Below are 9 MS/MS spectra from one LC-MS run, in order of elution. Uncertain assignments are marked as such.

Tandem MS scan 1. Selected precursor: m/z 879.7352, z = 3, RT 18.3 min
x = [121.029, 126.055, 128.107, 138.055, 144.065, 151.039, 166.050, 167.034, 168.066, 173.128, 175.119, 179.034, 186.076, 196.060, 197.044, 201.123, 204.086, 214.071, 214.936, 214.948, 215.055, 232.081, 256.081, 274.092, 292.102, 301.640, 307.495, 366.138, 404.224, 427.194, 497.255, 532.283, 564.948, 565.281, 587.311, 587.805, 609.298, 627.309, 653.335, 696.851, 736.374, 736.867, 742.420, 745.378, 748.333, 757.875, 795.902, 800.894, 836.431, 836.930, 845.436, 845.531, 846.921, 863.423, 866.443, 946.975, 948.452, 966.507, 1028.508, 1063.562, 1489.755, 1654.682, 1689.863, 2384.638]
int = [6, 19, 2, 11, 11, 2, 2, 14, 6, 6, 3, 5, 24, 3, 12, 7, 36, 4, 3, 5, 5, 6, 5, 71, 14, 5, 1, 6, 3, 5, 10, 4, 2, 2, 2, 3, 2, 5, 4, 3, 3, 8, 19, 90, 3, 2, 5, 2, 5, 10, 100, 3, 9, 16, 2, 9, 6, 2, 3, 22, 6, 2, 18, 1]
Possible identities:
#1 VTPSNQPSHPIQTQR with O-linked sugar of composition HexNAc1Hex1NeuAc2 (+947.323 Da) (unlocalised) (prob. 90%)
Identified fragments: ox HexNAc fragment (138.055), ox HexNAc fragment (144.065), ox HexNAc-2H2O (168.066), a2 (173.128), y1 (175.119), ox HexNAc-H2O (186.076), b2 (201.123), ox HexNAc (204.086), ox NeuAc-H2O (274.092), ox NeuAc (292.102), ox HexHexNAc (366.138), y3 (404.224), internal PSNQ (427.194), y13+++ (497.255), y4 (532.283), y10-H2O++ (587.311), y10-NH3++ (587.805), b6-H2O (609.298), b6 (627.309), y11++ (653.335), y12++ (696.851), y13-H2O++ (736.374), y13-NH3++ (736.867), y6 (742.420), y13++ (745.378), y14++ (795.902), Y0++ (845.436), Y1++ (946.975), b9 (948.452), y8 (966.507), y9 (1063.562), y13 (1489.755), Y0 (1689.863)

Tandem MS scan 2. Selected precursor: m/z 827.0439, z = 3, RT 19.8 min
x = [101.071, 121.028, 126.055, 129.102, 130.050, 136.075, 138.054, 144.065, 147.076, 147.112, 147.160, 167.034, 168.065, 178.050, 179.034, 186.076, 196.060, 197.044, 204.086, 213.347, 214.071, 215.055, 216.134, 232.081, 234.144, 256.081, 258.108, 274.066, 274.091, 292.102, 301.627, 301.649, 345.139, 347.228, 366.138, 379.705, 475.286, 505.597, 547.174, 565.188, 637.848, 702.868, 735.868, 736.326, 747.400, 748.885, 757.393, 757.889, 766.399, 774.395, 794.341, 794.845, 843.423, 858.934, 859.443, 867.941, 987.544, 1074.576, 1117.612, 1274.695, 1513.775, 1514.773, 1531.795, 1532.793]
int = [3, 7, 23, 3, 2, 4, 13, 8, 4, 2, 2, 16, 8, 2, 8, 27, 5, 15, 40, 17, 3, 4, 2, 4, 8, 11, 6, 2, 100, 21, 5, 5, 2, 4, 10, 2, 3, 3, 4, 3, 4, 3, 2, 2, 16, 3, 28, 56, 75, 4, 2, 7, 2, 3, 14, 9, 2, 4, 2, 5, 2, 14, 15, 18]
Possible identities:
#1 QESLSKTPGEQISK plus O-linked sugar of composition HexNAc1Hex1NeuAc2 (+947.323 Da), site not determined (prob. 90%)
Identified fragments: a1 (101.071), y1-H2O (129.102), ox HexNAc fragment (138.054), ox HexNAc fragment (144.065), y1 (147.112), ox HexNAc-2H2O (168.065), ox HexNAc-H2O (186.076), ox HexNAc (204.086), y2-H2O (216.134), y2 (234.144), b2 (258.108), ox NeuAc-H2O (274.091), ox NeuAc (292.102), b3 (345.139), y3 (347.228), ox HexHexNAc (366.138), y7++ (379.705), y4 (475.286), y12++ (637.848), Y0++ (766.399), b7 (774.395), y8 (859.443), Y1++ (867.941), y9 (987.544), y10 (1074.576), y12 (1274.695), Y0 (1531.795), Y0 13C (1532.793)

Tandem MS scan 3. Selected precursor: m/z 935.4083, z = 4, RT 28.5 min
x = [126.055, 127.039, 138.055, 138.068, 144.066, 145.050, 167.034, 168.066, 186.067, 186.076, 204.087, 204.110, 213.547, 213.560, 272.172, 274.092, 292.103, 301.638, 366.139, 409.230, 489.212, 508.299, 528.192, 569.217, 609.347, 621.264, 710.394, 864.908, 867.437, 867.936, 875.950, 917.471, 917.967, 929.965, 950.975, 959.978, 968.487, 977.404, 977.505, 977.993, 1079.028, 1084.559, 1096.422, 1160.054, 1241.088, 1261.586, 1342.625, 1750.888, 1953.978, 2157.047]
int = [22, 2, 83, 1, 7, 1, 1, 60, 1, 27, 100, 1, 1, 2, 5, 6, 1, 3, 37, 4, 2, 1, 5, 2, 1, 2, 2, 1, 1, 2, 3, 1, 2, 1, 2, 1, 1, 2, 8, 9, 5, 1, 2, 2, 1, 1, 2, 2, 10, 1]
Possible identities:
#1 LIYYNC[+57.0215]TITTVHPR carrying about 1988 Da of N-glycan of unsettled composition (prob. 90%)
Identified fragments: ox HexNAc fragment (138.055), ox HexNAc fragment (144.066), ox HexNAc-2H2O (168.066), ox HexNAc-H2O (186.076), ox HexNAc (204.087), y2 (272.172), ox HexHexNAc (366.139), y3 (409.230), internal NC[+57.0215]TI (489.212), y4 (508.299), ox Hex2HexNAc (528.192), y5 (609.347), y6 (710.394), Y0++ (875.950), Y2++ (1079.028), y9 (1084.559), Y3++ (1160.054), Y4++ (1241.088), Y0 (1750.888), Y1 (1953.978), Y2 (2157.047)

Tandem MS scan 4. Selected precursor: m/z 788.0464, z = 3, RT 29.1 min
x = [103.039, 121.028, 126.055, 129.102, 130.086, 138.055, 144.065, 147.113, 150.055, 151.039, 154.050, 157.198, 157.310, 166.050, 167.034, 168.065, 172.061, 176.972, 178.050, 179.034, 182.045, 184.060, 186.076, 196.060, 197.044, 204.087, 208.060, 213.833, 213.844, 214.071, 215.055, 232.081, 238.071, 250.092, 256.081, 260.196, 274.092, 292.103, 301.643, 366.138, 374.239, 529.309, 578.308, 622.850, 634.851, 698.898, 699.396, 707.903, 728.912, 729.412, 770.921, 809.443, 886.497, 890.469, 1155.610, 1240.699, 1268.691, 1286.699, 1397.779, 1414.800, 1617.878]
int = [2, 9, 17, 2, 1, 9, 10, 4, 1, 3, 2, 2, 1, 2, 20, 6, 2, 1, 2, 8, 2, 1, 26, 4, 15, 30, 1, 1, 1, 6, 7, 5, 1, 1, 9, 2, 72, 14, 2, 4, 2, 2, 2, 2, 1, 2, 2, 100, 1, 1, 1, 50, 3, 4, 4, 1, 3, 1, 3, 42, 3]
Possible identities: unidentified

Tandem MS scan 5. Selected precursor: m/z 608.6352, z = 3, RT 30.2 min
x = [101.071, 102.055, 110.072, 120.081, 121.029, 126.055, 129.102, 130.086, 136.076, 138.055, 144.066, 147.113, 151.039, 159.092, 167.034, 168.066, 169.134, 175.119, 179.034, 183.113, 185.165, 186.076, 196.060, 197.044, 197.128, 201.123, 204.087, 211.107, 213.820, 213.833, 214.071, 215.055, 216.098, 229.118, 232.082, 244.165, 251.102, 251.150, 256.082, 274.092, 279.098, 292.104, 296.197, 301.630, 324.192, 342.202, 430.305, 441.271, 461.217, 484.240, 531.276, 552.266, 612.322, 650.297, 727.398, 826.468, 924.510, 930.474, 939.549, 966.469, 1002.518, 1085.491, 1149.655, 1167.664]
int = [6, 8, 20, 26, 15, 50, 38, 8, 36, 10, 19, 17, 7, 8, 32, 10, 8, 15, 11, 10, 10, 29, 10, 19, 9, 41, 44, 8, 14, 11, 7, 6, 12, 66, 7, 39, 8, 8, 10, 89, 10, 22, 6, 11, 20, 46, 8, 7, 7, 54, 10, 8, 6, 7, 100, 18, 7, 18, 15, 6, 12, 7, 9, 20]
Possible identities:
#1 EVIVPVT[+656.2276]ADPK (prob. 90%)
Modifications: O-linked sugar of composition HexNAc1Hex1NeuAc1 on T7; Calculated monoisotopic mass: 1822.8823 Da
Identified fragments: a1 (102.055), y1-H2O (129.102), y1-NH3 (130.086), ox HexNAc fragment (138.055), ox HexNAc fragment (144.066), y1 (147.113), ox HexNAc-2H2O (168.066), internal VP-CO (169.134), ox HexNAc-H2O (186.076), internal VP (197.128), a2 (201.123), ox HexNAc (204.087), b2-H2O (211.107), b2 (229.118), y2 (244.165), ox NeuAc-H2O (274.092), ox NeuAc (292.104), internal VPV (296.197), b3-H2O (324.192), b3 (342.202), b4 (441.271), internal PVTAD (484.240), y5 (531.276), y7 (727.398), y8 (826.468), b9 (924.510), y9 (939.549), Y0 (1167.664)

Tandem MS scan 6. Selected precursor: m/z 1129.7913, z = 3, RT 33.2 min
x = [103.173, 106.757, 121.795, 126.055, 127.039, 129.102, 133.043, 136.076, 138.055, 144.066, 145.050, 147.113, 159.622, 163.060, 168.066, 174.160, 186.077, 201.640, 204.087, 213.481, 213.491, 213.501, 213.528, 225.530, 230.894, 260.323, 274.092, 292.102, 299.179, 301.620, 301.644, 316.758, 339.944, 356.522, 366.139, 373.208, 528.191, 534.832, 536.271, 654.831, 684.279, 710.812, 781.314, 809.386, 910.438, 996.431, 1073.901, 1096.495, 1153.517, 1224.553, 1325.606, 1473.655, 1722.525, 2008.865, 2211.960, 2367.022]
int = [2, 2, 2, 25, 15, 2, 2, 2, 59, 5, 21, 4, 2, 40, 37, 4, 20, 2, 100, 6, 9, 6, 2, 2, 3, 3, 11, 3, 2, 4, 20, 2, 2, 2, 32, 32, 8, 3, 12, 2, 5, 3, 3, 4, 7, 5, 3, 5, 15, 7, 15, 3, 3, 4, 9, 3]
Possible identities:
#1 VYC[+57.0215]NFTAGGETC[+57.0215]IYPEK plus an N-glycan near 1378 Da; its composition is open (prob. 90%)
Identified fragments: y1-H2O (129.102), imm C(cam) (133.043), imm Y (136.076), ox HexNAc fragment (138.055), ox HexNAc fragment (144.066), y1 (147.113), ox HexNAc-2H2O (168.066), ox HexNAc-H2O (186.077), ox HexNAc (204.087), ox HexHexNAc (366.139), y3 (373.208), ox Hex2HexNAc (528.191), y4 (536.271), b5 (684.279), y6 (809.386), y7 (910.438), y9 (1096.495), y10 (1153.517), y11 (1224.553), y12 (1325.606), Y0 (2008.865), Y1 (2211.960)

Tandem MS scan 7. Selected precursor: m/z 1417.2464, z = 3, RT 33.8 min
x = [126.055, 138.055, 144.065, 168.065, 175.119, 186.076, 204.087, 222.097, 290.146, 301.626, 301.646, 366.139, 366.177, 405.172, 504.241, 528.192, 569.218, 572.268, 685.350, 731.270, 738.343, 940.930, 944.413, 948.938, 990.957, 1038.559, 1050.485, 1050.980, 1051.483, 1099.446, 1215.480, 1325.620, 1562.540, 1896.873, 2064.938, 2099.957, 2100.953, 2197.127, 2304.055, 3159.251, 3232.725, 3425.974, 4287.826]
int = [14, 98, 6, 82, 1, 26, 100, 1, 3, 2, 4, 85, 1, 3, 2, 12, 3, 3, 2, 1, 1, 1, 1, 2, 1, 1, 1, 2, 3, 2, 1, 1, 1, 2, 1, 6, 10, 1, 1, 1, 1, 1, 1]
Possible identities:
#1 TQENVILSN[+2352.8460]C[+57.0215]SFVDDR (prob. 90%)
Modifications: an N-glycan of composition HexNAc6Hex7 on N9 and carbamidomethylation on C10; Calculated monoisotopic mass: 4248.7143 Da
Identified fragments: ox HexNAc fragment (138.055), ox HexNAc fragment (144.065), ox HexNAc-2H2O (168.065), y1 (175.119), ox HexNAc-H2O (186.076), ox HexNAc (204.087), y2 (290.146), ox HexHexNAc (366.139), y3 (405.172), y4 (504.241), ox Hex2HexNAc (528.192), b5 (572.268), b6 (685.350), y6 (738.343), Y0++ (948.938), Y1++ (1050.485), Y1++ 13C (1050.980), Y1++ 13C2 (1051.483), y9 (1099.446), y11 (1325.620), Y0 (1896.873), Y1 (2099.957), Y1 13C (2100.953)

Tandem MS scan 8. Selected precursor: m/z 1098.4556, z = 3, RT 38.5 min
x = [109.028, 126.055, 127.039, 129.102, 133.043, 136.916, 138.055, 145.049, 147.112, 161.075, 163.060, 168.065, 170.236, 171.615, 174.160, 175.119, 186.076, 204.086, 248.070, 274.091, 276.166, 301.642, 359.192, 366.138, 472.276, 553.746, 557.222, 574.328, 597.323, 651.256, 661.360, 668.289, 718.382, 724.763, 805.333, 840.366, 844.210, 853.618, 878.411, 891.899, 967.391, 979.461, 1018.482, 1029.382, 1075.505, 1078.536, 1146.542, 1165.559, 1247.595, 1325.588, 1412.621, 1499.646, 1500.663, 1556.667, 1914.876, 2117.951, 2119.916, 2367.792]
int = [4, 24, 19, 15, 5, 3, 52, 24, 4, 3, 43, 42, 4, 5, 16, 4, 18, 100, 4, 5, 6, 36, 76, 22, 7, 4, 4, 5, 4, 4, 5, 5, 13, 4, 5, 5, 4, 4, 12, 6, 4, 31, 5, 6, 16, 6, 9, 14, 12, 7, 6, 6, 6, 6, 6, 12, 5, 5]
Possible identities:
#1 VFC[+57.0215]N[+1378.4757]FTAGGESC[+57.0215]IIPDK (prob. 90%)
Modifications: carbamidomethylation on C3, an N-glycan of composition HexNAc2Hex6 on N4 and carbamidomethylation on C12; Calculated monoisotopic mass: 3292.3409 Da
Identified fragments: y1-H2O (129.102), imm C(cam) (133.043), ox HexNAc fragment (138.055), y1 (147.112), ox HexNAc-2H2O (168.065), ox HexNAc-H2O (186.076), ox HexNAc (204.086), internal SC[+57.0215] (248.070), y3 (359.192), ox HexHexNAc (366.138), y4 (472.276), b5-NH3 (651.256), b5 (668.289), b7 (840.366), y9 (1018.482), y10 (1075.505), y11 (1146.542), y12 (1247.595), b14 (1556.667), Y0 (1914.876), Y1 (2117.951)

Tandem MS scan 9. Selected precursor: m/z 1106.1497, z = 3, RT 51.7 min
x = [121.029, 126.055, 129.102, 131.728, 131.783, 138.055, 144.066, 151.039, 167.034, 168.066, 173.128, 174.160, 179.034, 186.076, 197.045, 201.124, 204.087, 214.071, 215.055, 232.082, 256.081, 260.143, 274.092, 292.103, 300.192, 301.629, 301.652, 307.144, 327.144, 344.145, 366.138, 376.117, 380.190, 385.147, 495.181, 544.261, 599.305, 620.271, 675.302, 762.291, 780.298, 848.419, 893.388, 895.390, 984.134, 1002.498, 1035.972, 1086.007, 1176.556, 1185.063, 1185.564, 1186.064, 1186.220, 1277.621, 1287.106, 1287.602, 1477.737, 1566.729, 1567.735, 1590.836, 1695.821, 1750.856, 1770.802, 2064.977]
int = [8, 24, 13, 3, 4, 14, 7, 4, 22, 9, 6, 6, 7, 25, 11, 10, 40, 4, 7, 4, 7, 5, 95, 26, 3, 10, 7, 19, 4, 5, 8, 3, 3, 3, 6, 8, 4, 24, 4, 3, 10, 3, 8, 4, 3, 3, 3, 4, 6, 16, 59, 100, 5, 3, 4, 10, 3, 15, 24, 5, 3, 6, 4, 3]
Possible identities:
#1 SLVDEMKPTFQTVLC[+57.0215]PTDC[+57.0215]K and O-linked sugar of composition HexNAc1Hex1NeuAc2 (+947.323 Da), position not fixed by the fragments (prob. 90%)
Identified fragments: y1-H2O (129.102), ox HexNAc fragment (138.055), ox HexNAc fragment (144.066), ox HexNAc-2H2O (168.066), a2 (173.128), ox HexNAc-H2O (186.076), b2 (201.124), ox HexNAc (204.087), internal MK (260.143), ox NeuAc-H2O (274.092), ox NeuAc (292.103), b3 (300.192), y2 (307.144), internal VDE (344.145), ox HexHexNAc (366.138), internal DEM (376.117), b5 (544.261), y5 (620.271), b6 (675.302), y6-H2O (762.291), y6 (780.298), y7 (893.388), Y0++ (1185.063), y13 (1566.729), y13 13C (1567.735)

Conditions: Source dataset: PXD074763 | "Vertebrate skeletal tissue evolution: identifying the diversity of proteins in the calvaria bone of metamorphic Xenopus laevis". organism=Xenopus laevis. Experimental condition: material: calvaria bone (frontoparietal); time: stage NF60 (metamorphic tadpole). Protease: trypsin. Measured on Q Exactive HF-X (HCD).